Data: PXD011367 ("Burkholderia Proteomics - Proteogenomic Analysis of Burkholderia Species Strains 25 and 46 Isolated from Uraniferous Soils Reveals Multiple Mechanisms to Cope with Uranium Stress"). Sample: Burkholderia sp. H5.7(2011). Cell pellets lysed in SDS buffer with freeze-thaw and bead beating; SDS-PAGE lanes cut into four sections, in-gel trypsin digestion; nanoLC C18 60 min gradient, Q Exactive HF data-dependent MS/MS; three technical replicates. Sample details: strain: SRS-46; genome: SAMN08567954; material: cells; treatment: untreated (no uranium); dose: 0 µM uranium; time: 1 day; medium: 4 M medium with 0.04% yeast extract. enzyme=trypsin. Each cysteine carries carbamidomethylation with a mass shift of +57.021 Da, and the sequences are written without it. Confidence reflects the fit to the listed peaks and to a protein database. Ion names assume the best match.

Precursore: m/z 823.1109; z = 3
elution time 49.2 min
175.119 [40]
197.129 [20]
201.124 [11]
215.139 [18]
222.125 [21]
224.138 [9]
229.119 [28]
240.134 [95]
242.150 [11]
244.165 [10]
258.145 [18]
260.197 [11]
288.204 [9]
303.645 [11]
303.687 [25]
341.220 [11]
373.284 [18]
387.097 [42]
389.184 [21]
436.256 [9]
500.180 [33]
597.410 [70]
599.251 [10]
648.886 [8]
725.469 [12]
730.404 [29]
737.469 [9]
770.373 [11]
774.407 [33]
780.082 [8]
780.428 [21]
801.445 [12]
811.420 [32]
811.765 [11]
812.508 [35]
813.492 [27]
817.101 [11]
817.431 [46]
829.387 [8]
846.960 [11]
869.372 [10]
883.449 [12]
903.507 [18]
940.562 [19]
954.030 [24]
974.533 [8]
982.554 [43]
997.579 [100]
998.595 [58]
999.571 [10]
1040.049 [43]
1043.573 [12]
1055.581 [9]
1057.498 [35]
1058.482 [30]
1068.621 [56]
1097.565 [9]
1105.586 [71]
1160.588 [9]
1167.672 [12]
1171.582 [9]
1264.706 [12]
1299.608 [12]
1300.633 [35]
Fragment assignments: {"y2": 260.197, "y3": 373.284, "y7": 737.469, "y15++": 846.960, "y16++": 903.507, "y17++": 954.030, "y18++": 982.554, "y19++": 1040.049, "y20++": 1105.586, "y21+++": 780.082, "b2": 258.145, "b3": 389.184, "b2-H2O": 240.134, "b8-NH3": 829.387, "precursor-H2O+++": 817.101, "precursor-NH3+++": 817.431}
First choice: EKMDGTLAELLEERDGVAHLLK
ID confidence: probable
Mods: none; Formula: C106H179N29O36S; Monoisotopic mass: 2466.2788 Da; Mass error: +13.0 ppm; Bonds covered: 10 of 21; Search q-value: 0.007; Neutral mass: 2466.311 Da